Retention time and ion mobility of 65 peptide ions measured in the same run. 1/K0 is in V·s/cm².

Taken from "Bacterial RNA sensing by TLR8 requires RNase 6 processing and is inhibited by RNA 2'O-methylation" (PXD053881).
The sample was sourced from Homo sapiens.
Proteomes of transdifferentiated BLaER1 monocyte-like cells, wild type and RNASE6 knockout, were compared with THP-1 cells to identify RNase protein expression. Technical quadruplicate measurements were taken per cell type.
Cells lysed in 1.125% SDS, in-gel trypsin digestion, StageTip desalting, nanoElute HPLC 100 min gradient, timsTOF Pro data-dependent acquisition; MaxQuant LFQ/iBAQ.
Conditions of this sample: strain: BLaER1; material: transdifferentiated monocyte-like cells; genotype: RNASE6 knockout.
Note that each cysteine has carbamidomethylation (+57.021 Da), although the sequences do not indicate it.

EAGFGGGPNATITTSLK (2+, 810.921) RT 52.1 min; 1/K0 = 1.033
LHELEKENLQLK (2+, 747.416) RT 25.1 min; 1/K0 = 1.060
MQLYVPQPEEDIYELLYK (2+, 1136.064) RT 90.9 min; 1/K0 = 1.262
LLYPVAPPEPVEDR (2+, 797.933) RT 63.7 min; 1/K0 = 1.040
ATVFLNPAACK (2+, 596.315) RT 40.9 min; 1/K0 = 0.896
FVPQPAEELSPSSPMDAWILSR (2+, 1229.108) RT 86.6 min; 1/K0 = 1.310
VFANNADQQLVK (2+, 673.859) RT 31.6 min; 1/K0 = 0.986
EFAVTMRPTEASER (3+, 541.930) RT 34.2 min; 1/K0 = 0.791
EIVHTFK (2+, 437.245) RT 12.4 min; 1/K0 = 0.815
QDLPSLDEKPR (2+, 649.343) RT 27.3 min; 1/K0 = 0.948
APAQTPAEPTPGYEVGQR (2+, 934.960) RT 32.6 min; 1/K0 = 1.102
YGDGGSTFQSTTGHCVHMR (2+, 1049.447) RT 22.3 min; 1/K0 = 1.236
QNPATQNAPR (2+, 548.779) RT 6.6 min; 1/K0 = 0.868
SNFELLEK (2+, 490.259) RT 42.8 min; 1/K0 = 0.824
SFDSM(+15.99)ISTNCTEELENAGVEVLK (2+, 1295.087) RT 78.6 min; 1/K0 = 1.317
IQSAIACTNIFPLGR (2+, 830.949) RT 74.2 min; 1/K0 = 1.071
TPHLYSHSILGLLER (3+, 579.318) RT 66.9 min; 1/K0 = 0.805
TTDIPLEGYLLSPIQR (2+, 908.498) RT 85.6 min; 1/K0 = 1.121
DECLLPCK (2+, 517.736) RT 32.1 min; 1/K0 = 0.832
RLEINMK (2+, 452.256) RT 16.0 min; 1/K0 = 0.816
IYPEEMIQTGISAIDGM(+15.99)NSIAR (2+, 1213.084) RT 87.9 min; 1/K0 = 1.301
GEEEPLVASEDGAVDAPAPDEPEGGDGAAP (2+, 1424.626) RT 66.4 min; 1/K0 = 1.338
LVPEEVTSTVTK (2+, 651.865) RT 40.5 min; 1/K0 = 0.942
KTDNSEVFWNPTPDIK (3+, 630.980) RT 58.7 min; 1/K0 = 0.867
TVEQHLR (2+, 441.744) RT 5.1 min; 1/K0 = 0.793
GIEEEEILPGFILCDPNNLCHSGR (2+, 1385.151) RT 84.2 min; 1/K0 = 1.365
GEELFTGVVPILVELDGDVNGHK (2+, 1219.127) RT 92.1 min; 1/K0 = 1.271
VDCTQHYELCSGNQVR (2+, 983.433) RT 23.5 min; 1/K0 = 1.125
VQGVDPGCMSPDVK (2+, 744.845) RT 36.6 min; 1/K0 = 0.979
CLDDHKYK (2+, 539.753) RT 2.8 min; 1/K0 = 0.877
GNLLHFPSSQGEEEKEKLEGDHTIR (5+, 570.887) RT 44.6 min; 1/K0 = 0.867
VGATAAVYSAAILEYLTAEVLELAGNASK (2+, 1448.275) RT 95.5 min; 1/K0 = 1.442
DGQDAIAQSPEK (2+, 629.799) RT 13.1 min; 1/K0 = 0.906
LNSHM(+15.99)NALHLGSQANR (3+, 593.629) RT 12.6 min; 1/K0 = 0.838
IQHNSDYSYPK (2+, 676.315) RT 10.1 min; 1/K0 = 0.945
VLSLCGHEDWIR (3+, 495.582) RT 56.3 min; 1/K0 = 0.797
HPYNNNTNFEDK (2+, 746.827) RT 9.2 min; 1/K0 = 0.996
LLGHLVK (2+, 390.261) RT 16.9 min; 1/K0 = 0.766
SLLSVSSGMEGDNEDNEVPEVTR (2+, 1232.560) RT 67.3 min; 1/K0 = 1.246
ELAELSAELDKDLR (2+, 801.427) RT 67.6 min; 1/K0 = 1.116
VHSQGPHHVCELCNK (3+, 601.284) RT 6.4 min; 1/K0 = 0.810
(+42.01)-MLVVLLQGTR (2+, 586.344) RT 92.7 min; 1/K0 = 0.916
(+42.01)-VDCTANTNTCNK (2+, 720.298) RT 8.7 min; 1/K0 = 0.984
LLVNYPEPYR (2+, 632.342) RT 54.6 min; 1/K0 = 0.930
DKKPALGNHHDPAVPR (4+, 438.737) RT 7.6 min; 1/K0 = 0.793
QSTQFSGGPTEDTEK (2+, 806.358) RT 15.8 min; 1/K0 = 1.015
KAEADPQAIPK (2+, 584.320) RT 9.4 min; 1/K0 = 0.943
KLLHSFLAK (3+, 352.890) RT 20.1 min; 1/K0 = 0.730
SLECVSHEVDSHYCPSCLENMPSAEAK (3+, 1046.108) RT 57.0 min; 1/K0 = 1.079
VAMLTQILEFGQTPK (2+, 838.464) RT 86.7 min; 1/K0 = 1.116
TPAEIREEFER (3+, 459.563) RT 29.6 min; 1/K0 = 0.761
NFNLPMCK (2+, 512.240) RT 46.3 min; 1/K0 = 0.823
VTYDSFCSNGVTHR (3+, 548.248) RT 28.7 min; 1/K0 = 0.809
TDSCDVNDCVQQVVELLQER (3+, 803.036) RT 88.9 min; 1/K0 = 0.974
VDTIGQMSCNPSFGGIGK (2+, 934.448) RT 61.4 min; 1/K0 = 1.114
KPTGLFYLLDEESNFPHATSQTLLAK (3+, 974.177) RT 83.4 min; 1/K0 = 1.024
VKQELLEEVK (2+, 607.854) RT 25.2 min; 1/K0 = 0.949
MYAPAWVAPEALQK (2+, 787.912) RT 70.4 min; 1/K0 = 1.034
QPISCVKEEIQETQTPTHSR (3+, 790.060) RT 34.6 min; 1/K0 = 1.009
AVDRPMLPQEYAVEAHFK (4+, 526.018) RT 57.1 min; 1/K0 = 0.825
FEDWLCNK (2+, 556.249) RT 49.8 min; 1/K0 = 0.878
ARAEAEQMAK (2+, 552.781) RT 2.7 min; 1/K0 = 0.879
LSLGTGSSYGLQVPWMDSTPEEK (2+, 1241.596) RT 84.4 min; 1/K0 = 1.255
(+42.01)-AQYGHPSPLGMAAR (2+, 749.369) RT 43.9 min; 1/K0 = 1.036
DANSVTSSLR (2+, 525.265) RT 20.8 min; 1/K0 = 0.831